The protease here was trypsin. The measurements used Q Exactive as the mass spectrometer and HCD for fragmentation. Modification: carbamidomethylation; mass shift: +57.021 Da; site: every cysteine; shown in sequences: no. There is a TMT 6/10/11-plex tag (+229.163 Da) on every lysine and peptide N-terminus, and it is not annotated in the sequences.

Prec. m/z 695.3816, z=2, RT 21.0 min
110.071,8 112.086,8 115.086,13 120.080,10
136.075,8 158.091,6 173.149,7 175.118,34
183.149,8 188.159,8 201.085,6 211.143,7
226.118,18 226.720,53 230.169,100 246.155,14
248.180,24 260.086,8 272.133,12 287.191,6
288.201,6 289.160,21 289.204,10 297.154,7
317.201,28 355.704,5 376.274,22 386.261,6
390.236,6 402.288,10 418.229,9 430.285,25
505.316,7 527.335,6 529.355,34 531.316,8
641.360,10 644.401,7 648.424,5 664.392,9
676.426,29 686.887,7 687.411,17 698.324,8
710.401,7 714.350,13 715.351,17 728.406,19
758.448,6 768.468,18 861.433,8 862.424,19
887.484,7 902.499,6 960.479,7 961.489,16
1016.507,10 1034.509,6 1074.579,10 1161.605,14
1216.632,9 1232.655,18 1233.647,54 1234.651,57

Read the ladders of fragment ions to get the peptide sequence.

A neutral mass of 1388.749 Da follows from the precursor at m/z 695.3816 with charge 2+.

The y series is read from the C-terminus and starts from water plus a proton (19.018):
y1 175.118: +156.100 = R
y2 289.160: +114.042 = N
y? 714.350: +425.190 = a gap, left open
y? 960.479: +246.129 = a gap (could be F + V, in either order)
Taking the last y ion from MH+ leaves 429.28 = a gap (could be L/I + S, or T + V, after taking off the terminal +229.16, in either order)

b ions, from the N-terminus, starting at a proton (1.007):
b1 317.201: +316.194 = S with the terminal +229.16
b2 430.285: +113.084 = L/I
b3 529.355: +99.070 = V
b4 676.426: +147.071 = F

Together the steps give SLVF[425.190]NR, with each open stretch written as its mass. L = Leu or Ile.

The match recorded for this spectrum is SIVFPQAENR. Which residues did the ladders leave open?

425.190: PQAE, 425.191 by calculation
Peptide mass: 1388.762 Da (calculated).

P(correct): 0.99
Fragment ions:
* 175.118 = y1
* 289.160 = y2
* 714.350 = y6
* 960.479 = y8
* 317.201 = b1
* 430.285 = b2
* 529.355 = b3
* 676.426 = b4
* 158.091 = y1-NH3
* 272.133 = y2-NH3
* 289.204 = a1
* 402.288 = a2
* 648.424 = a4
* 297.154 = internal PQA
* 112.086 = Imm-R-NH3
* 120.080 = Imm-F
* 230.169 = tag ion